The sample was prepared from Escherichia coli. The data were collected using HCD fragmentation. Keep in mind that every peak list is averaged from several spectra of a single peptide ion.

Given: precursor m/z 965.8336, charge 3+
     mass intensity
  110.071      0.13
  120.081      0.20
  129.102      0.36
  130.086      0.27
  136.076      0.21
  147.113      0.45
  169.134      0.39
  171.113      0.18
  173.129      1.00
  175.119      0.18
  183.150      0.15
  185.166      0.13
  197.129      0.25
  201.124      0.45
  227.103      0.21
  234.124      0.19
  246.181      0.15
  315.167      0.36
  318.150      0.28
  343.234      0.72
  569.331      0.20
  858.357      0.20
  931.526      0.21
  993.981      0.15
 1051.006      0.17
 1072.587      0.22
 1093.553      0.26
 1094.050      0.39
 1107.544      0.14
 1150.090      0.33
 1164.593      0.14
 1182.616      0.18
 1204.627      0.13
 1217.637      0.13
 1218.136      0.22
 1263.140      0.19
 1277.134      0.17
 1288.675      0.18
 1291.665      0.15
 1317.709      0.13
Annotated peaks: {"120.081": "imm(F)", "129.102": "y1-H2O", "130.086": "y1-NH3", "136.076": "imm(Y)", "147.113": "y1", "169.134": "internal PV-CO", "171.113": "internal GL", "173.129": "a2", "197.129": "internal PV", "201.124": "b2", "246.181": "y2", "315.167": "b3", "343.234": "y3", "931.526": "y9", "1204.627": "y12", "1217.637": "y23++", "1218.136": "y23++ 13C", "1277.134": "b24++", "1317.709": "y13"}
Candidate peptides:
1. SLNFATSDNRPLYVIASDGGLLPEPVK with a sodium ion in place of a proton (+21.982 Da) (unlocalised) | 90%
Protein: Multicopper oxidase CueO (cueO, P36649)
Organism: Escherichia coli